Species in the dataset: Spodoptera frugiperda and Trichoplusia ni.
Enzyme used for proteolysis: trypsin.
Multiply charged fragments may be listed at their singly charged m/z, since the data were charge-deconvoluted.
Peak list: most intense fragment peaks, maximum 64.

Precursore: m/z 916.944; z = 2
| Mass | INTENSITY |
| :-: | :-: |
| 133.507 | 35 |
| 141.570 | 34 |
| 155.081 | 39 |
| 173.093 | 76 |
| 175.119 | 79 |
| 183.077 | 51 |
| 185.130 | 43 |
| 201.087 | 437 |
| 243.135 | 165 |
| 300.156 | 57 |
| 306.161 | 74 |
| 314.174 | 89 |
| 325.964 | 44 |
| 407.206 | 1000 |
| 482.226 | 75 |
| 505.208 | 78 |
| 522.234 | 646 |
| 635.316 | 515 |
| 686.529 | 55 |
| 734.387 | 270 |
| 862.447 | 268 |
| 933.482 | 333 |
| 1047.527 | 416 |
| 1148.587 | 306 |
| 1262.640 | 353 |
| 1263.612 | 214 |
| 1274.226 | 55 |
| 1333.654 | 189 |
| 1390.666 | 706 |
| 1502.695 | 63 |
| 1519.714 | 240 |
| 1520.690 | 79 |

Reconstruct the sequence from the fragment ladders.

The neutral mass calculated from the precursor m/z 916.944 and charge 2+ is 1831.873 Da.

y series, read from the C-terminus, starting from water plus a proton (19.018):
y1 175.119: +156.101 = R
y2 306.161: +131.042 = M
y3 407.206: +101.045 = T
y4 522.234: +115.028 = a mass that would fit D
y5 635.316: +113.082 = L/I
y6 734.387: +99.071 = V
y7 862.447: +128.060 = Q
y8 933.482: +71.035 = A
y9 1047.527: +114.045 = N
y10 1148.587: +101.060 = T
y12 1333.654: +185.067 = tentatively A + N, or G + Q, order unknown
y13 1390.666: +57.012 = G
y14 1519.714: +129.048 = E
Delta mass, final y ion to intact peptide (MH+): 313.17 = an unread stretch

Reading the b ions from the N-terminus, with a proton (1.007) as the start:
b2 201.087: +200.080 = tentatively A + E, order unknown
b3 314.174: +113.087 = L/I

Putting the steps together: <200.080>LEG<185.067>TNAQVL<115.028>TMR. This is not a full sequence. Each L may be isoleucine.

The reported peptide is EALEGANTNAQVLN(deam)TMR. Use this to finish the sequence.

EA weighs 200.080, for the gap of 200.080.
AN weighs 185.080, for the gap of 185.067.
N(deam) weighs 115.027, for the gap of 115.028.
Peptide mass: 1831.873 Da (calculated).

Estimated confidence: 99%
Annotation: y1 = 175.12, y2 = 306.16, y3 = 407.21, y4 = 522.23, y5 = 635.32, y6 = 734.39, y7 = 862.45, y8 = 933.48, y9 = 1047.53, y10 = 1148.59, y12 = 1333.65, y13 = 1390.67, y14 = 1519.71, b2 = 201.09, b3 = 314.17, y4-NH3 = 505.21, y14-NH3 = 1502.70, b2-H2O = 183.08, b5-H2O = 482.23, a2 = 173.09, AL internal = 185.13, LE internal = 243.14, LEG internal = 300.16